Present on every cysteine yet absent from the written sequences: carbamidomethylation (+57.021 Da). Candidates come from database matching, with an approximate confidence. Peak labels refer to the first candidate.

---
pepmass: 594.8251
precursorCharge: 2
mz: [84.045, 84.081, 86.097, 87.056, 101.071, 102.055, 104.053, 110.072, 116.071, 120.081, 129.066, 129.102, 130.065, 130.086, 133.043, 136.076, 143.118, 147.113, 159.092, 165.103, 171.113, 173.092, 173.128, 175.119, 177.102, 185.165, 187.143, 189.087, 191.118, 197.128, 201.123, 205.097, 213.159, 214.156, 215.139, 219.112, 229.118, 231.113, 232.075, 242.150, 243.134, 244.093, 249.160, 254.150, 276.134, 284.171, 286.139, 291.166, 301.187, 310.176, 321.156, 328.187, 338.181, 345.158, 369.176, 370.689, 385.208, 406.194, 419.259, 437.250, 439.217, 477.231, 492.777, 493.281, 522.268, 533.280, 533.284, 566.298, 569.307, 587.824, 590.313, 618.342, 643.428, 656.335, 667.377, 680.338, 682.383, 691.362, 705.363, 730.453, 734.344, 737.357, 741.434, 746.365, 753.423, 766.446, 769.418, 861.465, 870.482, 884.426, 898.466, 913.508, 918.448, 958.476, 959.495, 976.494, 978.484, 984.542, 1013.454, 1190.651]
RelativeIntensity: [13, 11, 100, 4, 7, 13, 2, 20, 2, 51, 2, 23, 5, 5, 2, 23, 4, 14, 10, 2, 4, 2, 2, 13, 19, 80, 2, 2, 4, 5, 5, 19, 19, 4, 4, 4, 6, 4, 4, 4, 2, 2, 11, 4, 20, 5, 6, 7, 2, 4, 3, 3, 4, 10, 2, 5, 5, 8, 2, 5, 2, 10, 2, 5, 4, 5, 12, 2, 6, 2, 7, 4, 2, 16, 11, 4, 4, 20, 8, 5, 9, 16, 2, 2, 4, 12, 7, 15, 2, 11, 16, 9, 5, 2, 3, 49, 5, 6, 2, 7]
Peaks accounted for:
mz,ion
84.08,imm. K-17
86.10,imm. L/I
129.10,y(1)-18
130.09,y(1)-17
147.11,y(1)
185.17,a(2)
213.16,b(2)
286.14,int(IDG)
291.17,y(3)
310.18,b(3)-18
328.19,b(3)
385.21,b(4)
406.19,y(4)
477.23,y(5)
590.31,y(6)
691.36,y(7)
861.47,y(9)
958.48,y(10)-18
976.49,y(10)
Potential peptides:
- VIDGLTLADSGK (prob. 0.99)
Modifications: none
Precursor error: -3.5 ppm
Intensity explained: 41%
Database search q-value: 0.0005
Measured neutral mass: 1187.636 Da

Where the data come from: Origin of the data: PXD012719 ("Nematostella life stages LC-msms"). Species sampled: Nematostella vectensis. The digest was prepared with trypsin. Instrument = Q Exactive. Multiply charged fragments may be listed at their singly charged m/z, since the data were charge-deconvoluted.